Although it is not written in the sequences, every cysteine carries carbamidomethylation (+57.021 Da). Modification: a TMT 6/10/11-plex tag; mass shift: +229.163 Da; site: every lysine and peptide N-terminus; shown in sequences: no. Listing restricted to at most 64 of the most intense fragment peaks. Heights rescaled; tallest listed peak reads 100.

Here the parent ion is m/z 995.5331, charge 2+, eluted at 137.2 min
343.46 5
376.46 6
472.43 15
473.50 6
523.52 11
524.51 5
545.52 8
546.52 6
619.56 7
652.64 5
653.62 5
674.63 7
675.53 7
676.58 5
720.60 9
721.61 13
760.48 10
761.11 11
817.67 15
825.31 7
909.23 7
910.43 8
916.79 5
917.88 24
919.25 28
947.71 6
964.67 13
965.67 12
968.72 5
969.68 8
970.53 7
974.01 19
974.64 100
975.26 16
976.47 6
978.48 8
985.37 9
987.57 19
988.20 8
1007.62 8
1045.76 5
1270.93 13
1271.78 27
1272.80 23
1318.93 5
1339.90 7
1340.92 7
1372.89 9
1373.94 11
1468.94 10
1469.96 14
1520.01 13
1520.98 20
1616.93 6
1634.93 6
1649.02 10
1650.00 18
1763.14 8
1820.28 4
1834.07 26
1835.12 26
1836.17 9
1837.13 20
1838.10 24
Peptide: IEFTPEQIEEFK plus a sodium ion in place of a proton (+21.982 Da), site not determined (0.40)
Neutral mass: 1989.052 Da
Annotation: 376.46 y1; 523.52 y2; 652.64 y3; 1270.93 y8; 343.46 b1; 472.43 b2; 619.56 b3; 720.60 b4; 817.67 b5; 968.72 b6; 473.50 b2 13C; 524.51 y2 13C

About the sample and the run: The material is from Mus musculus. Conditions of this sample: strain: Diversity Outbred; material: heart; mixed in run: 10 mice of ages 6, 12 and 18 months, both sexes. Proteins were cut into peptides with trypsin. Instrument and fragmentation method: Orbitrap Fusion, CID. Expect fragment mass errors of up to 0.5 m/z.